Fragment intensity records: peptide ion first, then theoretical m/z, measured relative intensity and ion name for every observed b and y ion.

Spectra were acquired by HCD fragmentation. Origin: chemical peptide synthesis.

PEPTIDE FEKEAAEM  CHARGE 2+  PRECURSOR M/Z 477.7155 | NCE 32
    150.058=1000 <y1>
    277.118=154 <b2>
    279.101=51 <y2>
    303.150=25 <b5++>
    338.669=24 <b6++>
    350.138=20 <y3>
    403.190=24 <b7++>
    405.213=42 <b3>
    421.175=13 <y4>
    534.256=137 <b4>
    605.293=199 <b5>
    676.330=339 <b6>
    678.313=301 <y6>
    805.373=126 <b7>
    807.355=115 <y7>

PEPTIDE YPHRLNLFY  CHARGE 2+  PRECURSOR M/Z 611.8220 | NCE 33
    182.081=625 <y1>
    261.123=230 <b2>
    277.645=18 <b4++>
    329.150=658 <y2>
    334.187=19 <b5++>
    391.209=1000 <b6++>
    398.182=80 <b3>
    442.234=72 <y3>
    447.751=879 <b7++>
    481.764=502 <y7++>
    521.285=452 <b8++>
    530.290=623 <y8++>
    554.283=109 <b4>
    667.367=66 <b5>
    781.410=742 <b6>
    825.462=331 <y6>
    894.494=740 <b7>
    962.521=895 <y7>
    1041.563=182 <b8>
    1059.573=321 <y8>

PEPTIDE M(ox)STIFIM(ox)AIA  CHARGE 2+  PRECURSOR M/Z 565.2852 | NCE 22
    203.139=193 <y2>
    421.212=92 <y4>
    596.275=77 <b5>
    709.359=180 <b6>
    856.394=275 <b7>
    927.431=1000 <b8>

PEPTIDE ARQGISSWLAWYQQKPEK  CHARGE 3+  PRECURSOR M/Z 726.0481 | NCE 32
    147.113=754 <y1>
    228.146=41 <b2>
    276.155=86 <y2>
    307.174=17 <b6++>
    350.690=24 <b7++>
    356.204=48 <b3>
    373.208=1000 <y3>
    413.226=50 <b4>
    443.730=252 <b8++>
    460.745=197 <y7++>
    500.272=132 <b9++>
    501.303=381 <y4>
    526.310=192 <b5>
    535.791=55 <b10++>
    553.785=187 <y8++>
    589.304=143 <y9++>
    613.342=287 <b6>
    628.830=53 <b11++>
    629.362=248 <y5>
    645.846=39 <y10++>
    700.374=721 <b7>
    757.420=323 <y6>
    774.391=43 <b13++>
    886.453=904 <b8>
    902.468=26 <b15++>
    920.484=598 <y7>
    999.537=310 <b9>
    1070.574=669 <b10>
    1106.563=324 <y8>
    1177.600=303 <y9>
    1256.653=93 <b11>
    1290.684=50 <y10>
    1419.717=40 <b12>

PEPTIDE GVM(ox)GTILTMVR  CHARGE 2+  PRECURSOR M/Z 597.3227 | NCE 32
    157.097=305 <b2>
    175.119=161 <y1>
    274.187=57 <y2>
    304.133=143 <b3>
    310.183=16 <y5++>
    361.154=41 <b4>
    405.228=89 <y3>
    462.202=19 <b5>
    506.276=465 <y4>
    519.278=82 <y9++>
    568.812=14 <y10++>
    619.360=797 <y5>
    732.444=664 <y6>
    833.491=269 <y7>
    890.513=1000 <y8>
    1019.526=48 <b10>
    1037.548=197 <y9>

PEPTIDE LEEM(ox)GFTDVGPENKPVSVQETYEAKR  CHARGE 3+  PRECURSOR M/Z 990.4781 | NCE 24
    175.119=84 <y1>
    243.134=174 <b2>
    372.177=93 <b3>
    519.212=101 <b4>
    576.233=70 <b5>
    605.807=65 <y10++>
    666.357=36 <y5>
    703.867=180 <y12++>
    723.302=95 <b6>
    767.405=56 <y6>
    767.915=67 <y13++>
    824.349=51 <b7>
    824.936=105 <y14++>
    896.447=49 <y7>
    937.984=245 <y16++>
    966.495=1000 <y17++>
    973.464=81 <b18++>
    1016.029=438 <y18++>
    1024.506=151 <y8>
    1038.445=187 <b9>
    1073.542=311 <y19++>
    1095.466=34 <b10>
    1123.574=68 <y9>
    1124.066=421 <y20++>
    1197.600=95 <y21++>
    1210.606=89 <y10>
    1226.111=292 <y22++>
    1299.629=116 <y23++>
    1364.150=173 <y24++>
    1406.727=217 <y12>
    1563.700=38 <b14>

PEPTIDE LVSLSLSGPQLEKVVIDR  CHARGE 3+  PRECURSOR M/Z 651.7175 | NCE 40
    175.119=1000 <y1>
    213.160=702 <b2>
    290.146=130 <y2>
    300.192=230 <b3>
    301.187=54 <y5++>
    403.230=166 <y3>
    502.298=287 <y4>
    550.327=49 <y9++>
    598.854=261 <y10++>
    601.367=251 <y5>
    627.364=190 <y11++>
    670.880=364 <y12++>
    727.422=70 <y13++>
    729.462=252 <y6>
    770.938=115 <y14++>
    858.504=356 <y7>
    971.588=276 <y8>
    1099.647=81 <y9>
    1196.700=147 <y10>
    1253.721=172 <y11>
    1340.753=242 <y12>

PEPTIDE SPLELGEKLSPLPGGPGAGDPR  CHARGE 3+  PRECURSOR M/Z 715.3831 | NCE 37
    175.119=125 <y1>
    185.092=130 <b2>
    272.172=1000 <y2>
    298.176=107 <b3>
    335.169=32 <y7++>
    427.219=150 <b4>
    440.717=97 <y10++>
    444.220=43 <y4>
    497.259=19 <y11++>
    515.257=77 <y5>
    540.303=42 <b5>
    572.279=76 <y6>
    576.319=18 <b11++>
    597.324=15 <b6>
    669.331=87 <y7>
    726.353=105 <y8>
    726.367=105 <b7>
    783.374=142 <y9>
    854.462=26 <b8>
    880.427=319 <y10>
    967.546=45 <b9>
    1054.578=39 <b10>
    1090.564=77 <y12>
    1177.596=38 <y13>

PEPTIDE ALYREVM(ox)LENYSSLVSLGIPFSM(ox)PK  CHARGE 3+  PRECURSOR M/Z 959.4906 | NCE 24
    147.113=13 <y1>
    244.166=174 <y2>
    391.201=53 <y3>
    478.233=43 <y4>
    561.287=17 <b9++>
    618.308=85 <b10++>
    625.301=14 <y5>
    633.336=13 <b5>
    699.840=209 <b11++>
    722.354=1000 <y6>
    732.404=46 <b6>
    743.356=109 <b12++>
    786.872=56 <b13++>
    835.438=417 <y7>
    843.414=111 <b14++>
    878.453=33 <y16++>
    879.439=85 <b7>
    892.460=925 <y8>
    892.948=160 <b15++>
    936.464=86 <b16++>
    992.523=80 <b8>
    993.006=15 <b17++>
    1005.544=156 <y9>
    1021.517=123 <b18++>
    1078.059=20 <b19++>
    1092.576=404 <y10>
    1121.566=113 <b9>
    1122.568=98 <y20++>
    1191.644=161 <y11>
    1235.609=67 <b10>
    1391.760=25 <y13>
    1398.672=45 <b11>
    1478.792=20 <y14>
    1485.704=34 <b12>
    1572.736=23 <b13>
    1685.820=20 <b14>

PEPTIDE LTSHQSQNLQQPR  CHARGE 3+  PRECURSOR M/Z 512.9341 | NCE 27
    136.589=1 <y2++>
    175.119=35 <y1>
    200.619=8 <y3++>
    215.139=109 <b2>
    264.648=31 <y4++>
    272.172=284 <y2>
    284.148=10 <b5++>
    321.190=59 <y5++>
    327.664=22 <b6++>
    378.212=21 <y6++>
    391.693=70 <b7++>
    400.230=414 <y3>
    439.230=26 <b4>
    442.241=9 <y7++>
    448.715=293 <b8++>
    505.257=177 <b9++>
    528.289=1000 <y4>
    549.786=5 <y9++>
    567.289=51 <b5>
    569.286=36 <b10++>
    618.316=55 <y10++>
    633.315=14 <b11++>
    641.373=263 <y5>
    654.321=89 <b6>
    661.832=213 <y11++>
    681.842=3 <b12++>
    712.355=223 <y12++>
    755.416=263 <y6>
    782.379=113 <b7>
    883.474=13 <y7>
    896.422=263 <b8>
    970.506=23 <y8>
    1009.506=54 <b9>
    1098.565=24 <y9>
    1137.565=17 <b10>

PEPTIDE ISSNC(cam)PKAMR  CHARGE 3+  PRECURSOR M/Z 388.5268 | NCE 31
    175.119=359 <y1>
    301.676=35 <y5++>
    377.197=127 <y3>
    381.691=287 <y6++>
    438.713=168 <y7++>
    482.229=260 <y8++>
    505.292=56 <y4>
    525.745=586 <y9++>
    602.344=1000 <y5>
    762.375=223 <y6>
    876.418=159 <y7>

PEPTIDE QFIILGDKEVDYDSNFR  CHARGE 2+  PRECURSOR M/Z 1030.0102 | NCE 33
    175.119=81 <y1>
    276.134=767 <b2>
    322.187=39 <y2>
    389.218=1000 <b3>
    436.230=20 <y3>
    502.302=276 <b4>
    523.262=639 <y4>
    615.386=37 <b5>
    636.796=55 <y10++>
    638.289=85 <y5>
    694.310=17 <y11++>
    722.821=69 <y12++>
    779.363=139 <y13++>
    787.435=14 <b7>
    801.353=503 <y6>
    835.905=149 <y14++>
    892.447=151 <y15++>
    916.380=273 <y7>
    965.981=47 <y16++>
    1015.448=283 <y8>
    1044.572=20 <b9>
    1144.491=274 <y9>
    1258.668=38 <b11>
    1272.585=291 <y10>
    1387.612=142 <y11>
    1444.634=639 <y12>
    1557.718=297 <y13>
    1670.802=120 <y14>
    1783.886=17 <y15>

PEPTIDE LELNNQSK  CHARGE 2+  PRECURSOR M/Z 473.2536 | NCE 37
    147.113=228 <y1>
    234.145=262 <y2>
    243.134=886 <b2>
    362.203=294 <y3>
    476.246=396 <y4>
    590.289=608 <y5>
    703.373=1000 <y6>
    832.416=374 <y7>

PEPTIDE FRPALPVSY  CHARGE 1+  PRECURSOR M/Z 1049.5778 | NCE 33
    182.081=25 <y1>
    269.113=206 <y2>
    304.177=697 <b2>
    368.182=54 <y3>
    465.234=1000 <y4>
    472.267=194 <b4>
    578.318=180 <y5>
    585.351=418 <b5>
    682.404=33 <b6>
    746.408=326 <y7>
    781.472=100 <b7>
    868.504=218 <b8>
    902.509=76 <y8>